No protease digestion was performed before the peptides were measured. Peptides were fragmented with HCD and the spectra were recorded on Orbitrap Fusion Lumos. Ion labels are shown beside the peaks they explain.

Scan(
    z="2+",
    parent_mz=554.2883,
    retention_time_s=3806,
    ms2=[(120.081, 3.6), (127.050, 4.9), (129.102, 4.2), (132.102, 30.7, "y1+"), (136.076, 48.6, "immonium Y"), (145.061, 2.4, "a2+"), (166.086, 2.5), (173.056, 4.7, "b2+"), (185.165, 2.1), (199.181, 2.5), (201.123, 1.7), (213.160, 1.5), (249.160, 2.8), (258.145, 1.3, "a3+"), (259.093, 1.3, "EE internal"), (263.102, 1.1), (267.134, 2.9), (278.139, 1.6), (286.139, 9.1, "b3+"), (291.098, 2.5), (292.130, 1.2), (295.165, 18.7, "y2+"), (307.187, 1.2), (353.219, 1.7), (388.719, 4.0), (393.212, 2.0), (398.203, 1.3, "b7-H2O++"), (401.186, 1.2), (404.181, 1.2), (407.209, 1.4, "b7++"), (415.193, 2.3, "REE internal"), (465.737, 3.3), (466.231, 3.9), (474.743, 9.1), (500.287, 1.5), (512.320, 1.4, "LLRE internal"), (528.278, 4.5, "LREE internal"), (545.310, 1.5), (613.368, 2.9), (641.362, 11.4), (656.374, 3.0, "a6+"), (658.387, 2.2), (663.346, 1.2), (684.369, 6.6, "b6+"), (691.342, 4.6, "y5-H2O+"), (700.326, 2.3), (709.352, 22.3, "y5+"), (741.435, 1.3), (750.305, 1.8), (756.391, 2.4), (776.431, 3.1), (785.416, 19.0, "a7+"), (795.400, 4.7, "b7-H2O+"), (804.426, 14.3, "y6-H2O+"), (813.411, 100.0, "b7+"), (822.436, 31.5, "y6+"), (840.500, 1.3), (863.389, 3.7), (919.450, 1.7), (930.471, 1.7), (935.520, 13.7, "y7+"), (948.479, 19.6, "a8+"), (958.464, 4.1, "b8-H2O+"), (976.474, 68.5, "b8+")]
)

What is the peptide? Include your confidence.
GDLLREEYI
Reliability: very high, 99%
Close rivals: none in contention

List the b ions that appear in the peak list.
b2, b3, b6, b7 and b8.

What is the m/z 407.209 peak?
m/z 407.209, ion b7++, the first 7 residues (GDLLREE), charge 2+.

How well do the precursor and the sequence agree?
The mass error is +1.1 ppm, as the calculated m/z is 554.2877.